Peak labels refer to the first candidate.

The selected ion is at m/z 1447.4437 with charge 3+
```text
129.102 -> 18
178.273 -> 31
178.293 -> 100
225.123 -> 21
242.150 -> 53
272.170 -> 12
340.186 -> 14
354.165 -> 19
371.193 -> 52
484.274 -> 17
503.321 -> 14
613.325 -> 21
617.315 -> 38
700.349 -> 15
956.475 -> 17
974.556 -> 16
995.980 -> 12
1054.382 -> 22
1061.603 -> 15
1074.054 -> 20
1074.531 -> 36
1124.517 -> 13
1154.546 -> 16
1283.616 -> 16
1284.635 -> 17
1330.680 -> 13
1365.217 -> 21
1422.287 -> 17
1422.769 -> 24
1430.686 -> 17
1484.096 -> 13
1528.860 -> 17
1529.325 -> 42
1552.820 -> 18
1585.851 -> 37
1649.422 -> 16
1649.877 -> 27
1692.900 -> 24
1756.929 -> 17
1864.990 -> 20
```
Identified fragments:
b2	242.150
b3	371.193
y15-H2O	1649.877
y32++	1692.900
b2-NH3	225.123
b5	613.325
y26++	1365.217
y20++	1074.054
b3-NH3	354.165
y14	1552.820
y1-H2O	129.102
y33++	1756.929
b11	1284.635
b4	484.274
y29++	1528.860
b8	956.475
y31++	1649.422
b10-NH3	1154.546
y8	974.556
y9	1061.603
b6	700.349
y4	503.321
Best candidate: LQELESQQSQLTILASVLLVASSFSDSGLFSSPQFVDKLK (fairly confident, 90%)
PTMs: none
Monoisotopic mass: 4339.2839 Da
Cleavages seen: 15 of 39
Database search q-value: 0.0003
Protein match: T-complex protein 11 (Tcp11, Q01755)
Location: 383-422
Organism: Mus musculus
Measured neutral mass: 4339.309 Da
Residues the ladder does not order: L1-Q2, Q10-L11, T12-L14, A15-V20, A21-D26, S27-S31, P33-V36, D37-K40

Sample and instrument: This one is from Mus musculus. Sample details: material: chromatoid body from testis; genotype: control (Smg6 floxed, Ngn3-Cre negative); extract: DDX4 immunoprecipitation (chromatoid body isolation). Digestion enzyme: trypsin. Instrument: LTQ Orbitrap Elite; fragmentation: HCD.